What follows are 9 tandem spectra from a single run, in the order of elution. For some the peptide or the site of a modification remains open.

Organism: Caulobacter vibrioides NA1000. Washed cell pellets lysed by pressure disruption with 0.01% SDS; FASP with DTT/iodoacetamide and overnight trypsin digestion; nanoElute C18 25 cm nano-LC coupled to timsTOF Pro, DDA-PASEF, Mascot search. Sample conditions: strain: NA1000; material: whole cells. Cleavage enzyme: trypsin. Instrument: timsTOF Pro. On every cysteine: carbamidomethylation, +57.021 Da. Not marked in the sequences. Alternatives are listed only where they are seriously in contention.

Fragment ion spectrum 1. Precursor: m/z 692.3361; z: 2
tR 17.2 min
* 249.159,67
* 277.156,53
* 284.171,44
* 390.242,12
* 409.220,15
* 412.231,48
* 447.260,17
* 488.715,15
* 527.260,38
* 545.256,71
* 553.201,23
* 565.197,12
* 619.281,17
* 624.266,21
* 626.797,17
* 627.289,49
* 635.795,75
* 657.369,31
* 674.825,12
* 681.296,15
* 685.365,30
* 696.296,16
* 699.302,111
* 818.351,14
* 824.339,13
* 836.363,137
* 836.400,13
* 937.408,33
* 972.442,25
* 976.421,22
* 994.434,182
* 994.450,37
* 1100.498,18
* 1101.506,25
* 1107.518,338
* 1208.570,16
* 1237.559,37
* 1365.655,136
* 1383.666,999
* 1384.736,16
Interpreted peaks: 390.242 is y3 +DKK, 447.260 is y4 +G, 937.408 is b8, 994.434 is b9 +G, 1237.559 is b11 +DK, 619.281 is b11²⁺, 976.421 is b9-H2O, 488.715 is b9-H2O²⁺, 1383.666 is p
Leading candidate: QFHPDTNPGDKK (0.40)

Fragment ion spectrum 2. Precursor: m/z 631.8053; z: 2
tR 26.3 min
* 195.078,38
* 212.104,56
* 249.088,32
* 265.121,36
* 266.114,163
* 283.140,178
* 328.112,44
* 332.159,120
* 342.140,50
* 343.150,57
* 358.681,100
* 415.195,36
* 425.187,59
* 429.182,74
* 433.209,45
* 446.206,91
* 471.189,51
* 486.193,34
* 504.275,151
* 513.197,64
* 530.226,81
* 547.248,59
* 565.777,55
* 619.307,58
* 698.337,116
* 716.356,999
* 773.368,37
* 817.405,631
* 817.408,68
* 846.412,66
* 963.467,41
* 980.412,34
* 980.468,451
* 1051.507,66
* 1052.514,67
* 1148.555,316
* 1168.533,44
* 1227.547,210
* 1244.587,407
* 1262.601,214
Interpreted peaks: 504.275 is y4, 619.307 is y5 +D, 716.356 is y6 +P, 358.681 is y6²⁺, 817.405 is y7 +T, 980.468 is y8 +Y, 1051.507 is y9 +A, 1148.555 is y10 +P, 212.104 is b2 +NP, 283.140 is b3 +A, 446.206 is b4 +Y, 547.248 is b5 +T, 698.337 is y6-H2O, 565.777 is y10-H2O²⁺, 195.078 is b2-NH3, 266.114 is b3-NH3, 429.182 is b4-NH3, 530.226 is b5-NH3, 1262.601 is p, 328.112 is int PDD, 332.159 is int PAY, 433.209 is int PAYT, 1052.514 is y9 iso1
Leading candidate: NPAYTPDDLTR (0.99)

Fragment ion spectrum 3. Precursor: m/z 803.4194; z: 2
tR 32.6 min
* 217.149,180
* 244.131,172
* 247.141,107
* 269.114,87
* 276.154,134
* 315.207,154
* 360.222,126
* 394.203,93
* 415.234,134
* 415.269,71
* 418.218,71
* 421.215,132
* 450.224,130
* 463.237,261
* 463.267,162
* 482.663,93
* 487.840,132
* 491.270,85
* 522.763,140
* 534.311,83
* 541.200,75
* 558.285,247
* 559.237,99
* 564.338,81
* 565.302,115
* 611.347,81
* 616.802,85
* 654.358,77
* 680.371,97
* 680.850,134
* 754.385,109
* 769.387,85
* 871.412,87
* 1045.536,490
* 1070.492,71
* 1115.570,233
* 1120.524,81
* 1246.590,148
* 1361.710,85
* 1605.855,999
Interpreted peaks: 276.154 is y2 +EK, 522.763 is y8²⁺, 1115.570 is y9 +A, 558.285 is y9²⁺, 1246.590 is y10 +M, 247.141 is b2 +VF, 360.222 is b3 +L, 491.270 is b4 +M, 463.267 is a4
Leading candidate: VFLMAPIHHHFEK (0.90)

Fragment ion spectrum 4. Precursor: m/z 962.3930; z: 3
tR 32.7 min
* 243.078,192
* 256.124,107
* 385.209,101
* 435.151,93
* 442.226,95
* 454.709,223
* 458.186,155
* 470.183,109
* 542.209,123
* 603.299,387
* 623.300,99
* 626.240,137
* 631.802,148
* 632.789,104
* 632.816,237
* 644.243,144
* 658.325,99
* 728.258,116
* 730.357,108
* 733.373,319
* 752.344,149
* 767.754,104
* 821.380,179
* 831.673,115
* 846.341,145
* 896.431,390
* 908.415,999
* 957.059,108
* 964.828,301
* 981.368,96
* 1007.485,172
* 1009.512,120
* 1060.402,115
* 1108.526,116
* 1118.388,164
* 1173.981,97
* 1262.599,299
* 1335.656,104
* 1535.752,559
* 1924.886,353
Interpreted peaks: 603.299 is y5, 821.380 is y7 +AM[+15.9949], 908.415 is y8 +S, 454.709 is y8²⁺, 1007.485 is y9 +V, 1108.526 is y10 +T, 1262.599 is y12 +GP, 631.802 is y12²⁺, 458.186 is b5, 644.243 is b7 +GE, 1118.388 is b11, 623.300 is y12-NH3²⁺, 658.325 is y13-H2O²⁺, 626.240 is b7-H2O, 385.209 is int PTVS, 435.151 is int FDDG
Leading candidate: AEGAEGEDEDDFDDGAGPTVSAM[+15.9949]EGELR (0.90)

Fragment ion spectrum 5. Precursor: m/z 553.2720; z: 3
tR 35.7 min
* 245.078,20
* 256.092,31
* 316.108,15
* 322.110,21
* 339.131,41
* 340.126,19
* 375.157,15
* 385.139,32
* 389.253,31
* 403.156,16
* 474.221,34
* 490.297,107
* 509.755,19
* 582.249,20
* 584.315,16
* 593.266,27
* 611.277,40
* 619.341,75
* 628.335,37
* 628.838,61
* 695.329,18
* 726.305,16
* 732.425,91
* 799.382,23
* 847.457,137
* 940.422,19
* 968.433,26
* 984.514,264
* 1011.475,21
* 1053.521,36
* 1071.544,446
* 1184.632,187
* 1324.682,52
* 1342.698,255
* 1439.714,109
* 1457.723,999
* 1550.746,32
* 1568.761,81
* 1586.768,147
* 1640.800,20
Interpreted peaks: 389.253 is y3 +LTR, 490.297 is y4 +T, 619.341 is y5 +E, 732.425 is y6 +L, 847.457 is y7 +D, 984.514 is y8 +H, 1071.544 is y9 +S, 1184.632 is y10 +L, 628.335 is y11²⁺ +A, 1342.698 is y12 +S, 1457.723 is y13 +D, 1586.768 is y14 +E, 1053.521 is y9-H2O, 1324.682 is y12-H2O, 1439.714 is y13-H2O, 1568.761 is y14-H2O, 385.139 is b4-H2O, 245.078 is int ED, 340.126 is int SHD
Leading candidate: AEDSALSHDLETLTR (0.99)

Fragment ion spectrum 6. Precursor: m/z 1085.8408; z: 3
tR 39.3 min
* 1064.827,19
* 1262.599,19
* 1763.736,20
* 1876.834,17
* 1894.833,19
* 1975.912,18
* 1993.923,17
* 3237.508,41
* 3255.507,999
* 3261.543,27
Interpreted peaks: 1262.599 is y11, 1894.833 is b16, 1993.923 is b17 +V, 1763.736 is b15-H2O, 1876.834 is b16-H2O, 1975.912 is b17-H2O, 3255.507 is p
Leading candidate: ESFDEPLRDEM[+15.9949]SLDTLVPADPTKPYDMK (0.60)

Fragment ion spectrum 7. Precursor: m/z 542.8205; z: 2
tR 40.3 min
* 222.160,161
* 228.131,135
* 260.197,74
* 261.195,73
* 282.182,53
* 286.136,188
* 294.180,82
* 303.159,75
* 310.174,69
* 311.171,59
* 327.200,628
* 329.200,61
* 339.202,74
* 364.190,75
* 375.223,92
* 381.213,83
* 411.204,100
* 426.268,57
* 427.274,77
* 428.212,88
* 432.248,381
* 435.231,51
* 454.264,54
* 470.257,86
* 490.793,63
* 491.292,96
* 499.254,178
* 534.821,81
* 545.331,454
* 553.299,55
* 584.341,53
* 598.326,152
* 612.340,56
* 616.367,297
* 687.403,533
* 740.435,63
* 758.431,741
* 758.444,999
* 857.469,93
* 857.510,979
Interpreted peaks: 260.197 is y2 +LK, 375.223 is y3 +D, 432.248 is y4 +G, 545.331 is y5 +L, 616.367 is y6 +A, 687.403 is y7 +A, 758.444 is y8 +A, 857.510 is y9 +V, 228.131 is b2 +NL, 327.200 is b3 +V, 740.435 is y8-H2O, 310.174 is b3-NH3, 381.213 is b4-NH3
Leading candidate: NLVAAALGDLK (0.99)

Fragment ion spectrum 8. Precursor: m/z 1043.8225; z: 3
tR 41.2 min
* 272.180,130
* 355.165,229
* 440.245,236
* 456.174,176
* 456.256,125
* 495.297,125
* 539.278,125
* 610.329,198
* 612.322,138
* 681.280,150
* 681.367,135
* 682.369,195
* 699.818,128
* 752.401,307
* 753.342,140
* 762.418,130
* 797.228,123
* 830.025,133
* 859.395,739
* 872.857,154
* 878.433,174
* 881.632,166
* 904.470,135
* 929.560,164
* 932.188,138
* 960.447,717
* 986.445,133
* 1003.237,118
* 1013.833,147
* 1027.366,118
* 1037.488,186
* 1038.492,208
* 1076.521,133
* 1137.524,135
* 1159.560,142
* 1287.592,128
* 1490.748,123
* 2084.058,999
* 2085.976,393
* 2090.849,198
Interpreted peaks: 859.395 is y9, 960.447 is y10 +T, 355.165 is b4, 539.278 is b6 +LA, 610.329 is b7 +A, 681.367 is b8 +A, 752.401 is b9 +A, 1287.592 is y27-NH3²⁺, 495.297 is int PALAAA
Leading candidate: DAPALAAAACSASPMWAANAATVTPSADAADGR (0.60)

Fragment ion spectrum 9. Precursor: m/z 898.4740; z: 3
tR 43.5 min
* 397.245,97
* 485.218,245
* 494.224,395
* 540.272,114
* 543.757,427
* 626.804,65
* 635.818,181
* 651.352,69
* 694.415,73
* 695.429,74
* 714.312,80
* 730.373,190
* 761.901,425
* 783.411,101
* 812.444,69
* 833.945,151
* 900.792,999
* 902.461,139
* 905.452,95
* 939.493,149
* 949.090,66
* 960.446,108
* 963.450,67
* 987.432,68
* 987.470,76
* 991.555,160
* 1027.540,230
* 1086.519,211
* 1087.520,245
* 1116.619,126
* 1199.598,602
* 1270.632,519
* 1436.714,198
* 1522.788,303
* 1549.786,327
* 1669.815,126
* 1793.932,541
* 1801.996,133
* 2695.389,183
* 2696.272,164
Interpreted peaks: 730.373 is y9, 1027.540 is y12 +PLS, 987.432 is b9, 494.224 is b9²⁺, 1086.519 is b10 +V, 543.757 is b10²⁺, 1199.598 is b11 +I, 1270.632 is b12 +A, 635.818 is b12²⁺, 833.945 is b16²⁺, 485.218 is b9-H2O²⁺, 626.804 is b12-H2O²⁺, 1436.714 is b14-H2O, 1549.786 is b15-H2O, 397.245 is int PSLV, 1087.520 is b10 iso1
Leading candidate: REEEEAATAVIAPSLVPLSPGAGASVTA (0.60)